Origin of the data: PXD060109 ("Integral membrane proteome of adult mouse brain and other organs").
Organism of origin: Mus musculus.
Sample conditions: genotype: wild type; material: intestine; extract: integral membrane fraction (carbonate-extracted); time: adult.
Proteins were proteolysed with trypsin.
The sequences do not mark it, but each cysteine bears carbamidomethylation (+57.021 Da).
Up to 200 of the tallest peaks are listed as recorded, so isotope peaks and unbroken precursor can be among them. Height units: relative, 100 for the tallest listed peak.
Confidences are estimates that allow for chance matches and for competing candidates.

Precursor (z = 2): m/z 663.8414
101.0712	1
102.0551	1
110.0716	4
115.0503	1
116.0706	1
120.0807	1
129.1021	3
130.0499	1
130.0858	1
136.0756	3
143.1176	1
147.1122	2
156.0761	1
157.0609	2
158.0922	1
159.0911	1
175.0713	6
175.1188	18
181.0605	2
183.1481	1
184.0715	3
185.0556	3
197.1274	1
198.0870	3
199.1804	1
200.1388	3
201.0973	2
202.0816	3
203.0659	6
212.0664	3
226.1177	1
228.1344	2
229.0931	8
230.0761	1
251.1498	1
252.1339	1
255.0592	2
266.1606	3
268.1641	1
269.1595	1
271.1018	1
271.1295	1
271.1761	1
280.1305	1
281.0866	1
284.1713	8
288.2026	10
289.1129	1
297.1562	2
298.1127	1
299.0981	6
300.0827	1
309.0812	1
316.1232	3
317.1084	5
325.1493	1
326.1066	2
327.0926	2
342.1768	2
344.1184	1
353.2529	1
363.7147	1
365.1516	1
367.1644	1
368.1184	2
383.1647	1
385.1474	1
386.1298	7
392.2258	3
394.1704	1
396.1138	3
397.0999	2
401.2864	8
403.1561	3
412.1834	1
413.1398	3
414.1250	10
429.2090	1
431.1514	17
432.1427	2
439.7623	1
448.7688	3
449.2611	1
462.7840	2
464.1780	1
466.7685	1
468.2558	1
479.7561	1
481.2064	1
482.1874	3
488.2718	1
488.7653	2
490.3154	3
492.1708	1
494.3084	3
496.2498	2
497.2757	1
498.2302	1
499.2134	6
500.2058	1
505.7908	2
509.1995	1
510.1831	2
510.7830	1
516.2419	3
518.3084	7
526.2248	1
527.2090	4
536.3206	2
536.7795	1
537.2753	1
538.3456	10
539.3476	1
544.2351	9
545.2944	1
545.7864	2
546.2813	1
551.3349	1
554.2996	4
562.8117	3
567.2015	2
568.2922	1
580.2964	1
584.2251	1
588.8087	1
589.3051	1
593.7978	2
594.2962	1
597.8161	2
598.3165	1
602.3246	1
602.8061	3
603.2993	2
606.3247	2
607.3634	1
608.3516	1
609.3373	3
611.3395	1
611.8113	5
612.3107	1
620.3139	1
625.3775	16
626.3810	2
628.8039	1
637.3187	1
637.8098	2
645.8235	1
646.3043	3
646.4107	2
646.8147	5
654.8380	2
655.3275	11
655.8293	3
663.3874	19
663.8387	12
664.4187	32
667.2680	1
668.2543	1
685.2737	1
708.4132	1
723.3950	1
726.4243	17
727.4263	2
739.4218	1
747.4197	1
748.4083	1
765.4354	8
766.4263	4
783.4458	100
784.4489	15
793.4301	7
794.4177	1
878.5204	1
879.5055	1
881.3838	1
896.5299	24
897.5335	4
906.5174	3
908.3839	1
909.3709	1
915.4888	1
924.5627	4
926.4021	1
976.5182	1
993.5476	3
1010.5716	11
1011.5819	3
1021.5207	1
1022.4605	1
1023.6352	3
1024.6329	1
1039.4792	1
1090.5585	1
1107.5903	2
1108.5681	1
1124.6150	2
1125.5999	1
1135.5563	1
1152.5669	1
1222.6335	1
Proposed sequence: DSNNLGTSHLLR
Probability: 0.99
Mods: none | Monoisotopic mass: 1325.6688 Da | Mass error: -0.4 ppm | Explained intensity: 63% | Species: Mus musculus | Observed mass: 1325.668 Da | Order taken from the database: none
Ions assigned:
175.12	y1
288.20	y2
401.29	y3
538.35	y4
625.38	y5
726.42	y6
363.71	y6^2+
783.45	y7
392.23	y7^2+
896.53	y8
448.77	y8^2+
1010.57	y9
505.79	y9^2+
1124.62	y10
562.81	y10^2+
606.32	y11^2+
203.07	b2
317.11	b3
431.15	b4
544.24	b5
926.40	b9
1039.48	b10
1152.57	b11
158.09	y1-17
271.18	y2-17
607.36	y5-18
608.35	y5-17
708.41	y6-18
765.44	y7-18
766.43	y7-17
878.52	y8-18
879.51	y8-17
439.76	y8-18^2+
993.55	y9-17
497.28	y9-17^2+
1107.59	y10-17
554.30	y10-17^2+
597.82	y11-17^2+
185.06	b2-18
299.10	b3-18
300.08	b3-17
413.14	b4-18
414.13	b4-17
526.22	b5-18
527.21	b5-17
584.23	b6-17
685.27	b7-17
908.38	b9-18
909.37	b9-17
1022.46	b10-17
175.07	a2
289.11	a3
403.16	a4
516.24	a5
654.84	precursor-18^2+
655.33	precursor-17^2+
663.84	precursor^2+
184.07	internal-SN-18
200.14	internal-NL-28
201.10	internal-NN-28
202.08	internal-SN
228.13	internal-NL
229.09	internal-NN
251.15	internal-HL
298.11	internal-SNN-18
316.12	internal-SNN
342.18	internal-NNL
383.16	internal-GTSH
429.21	internal-SNNL
110.07	immonium H
539.35	y4 13C
598.32	y11-17^2+ 13C
626.38	y5 13C
655.83	precursor-17^2+ 13C
727.43	y6 13C
784.45	y7 13C
897.53	y8 13C
1011.58	y9 13C